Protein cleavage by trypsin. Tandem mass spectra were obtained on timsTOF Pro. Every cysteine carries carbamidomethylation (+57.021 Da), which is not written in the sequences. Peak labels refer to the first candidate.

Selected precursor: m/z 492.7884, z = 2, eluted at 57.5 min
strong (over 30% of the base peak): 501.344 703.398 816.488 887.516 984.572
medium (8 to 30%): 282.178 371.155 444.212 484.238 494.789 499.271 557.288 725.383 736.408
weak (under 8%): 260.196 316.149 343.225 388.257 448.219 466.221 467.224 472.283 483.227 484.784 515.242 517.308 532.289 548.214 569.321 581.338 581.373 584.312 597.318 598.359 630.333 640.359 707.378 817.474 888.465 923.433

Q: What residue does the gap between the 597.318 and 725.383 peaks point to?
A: Subtraction gives 128.065, which matches the residue mass of glutamine (Q) (128.059).

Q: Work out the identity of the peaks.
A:
y2 260.196
y3 388.257
y4 501.344
y6 703.398
y7 816.488
y8 887.516
b3 282.178
b5 484.238
b6 597.318
b7 725.383
y5-H2O 598.359
b5-H2O 466.221
b7-H2O 707.378
precursor 984.572
LSD internal 316.149

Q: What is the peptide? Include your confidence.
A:
#1 PALSDLQLK - 99%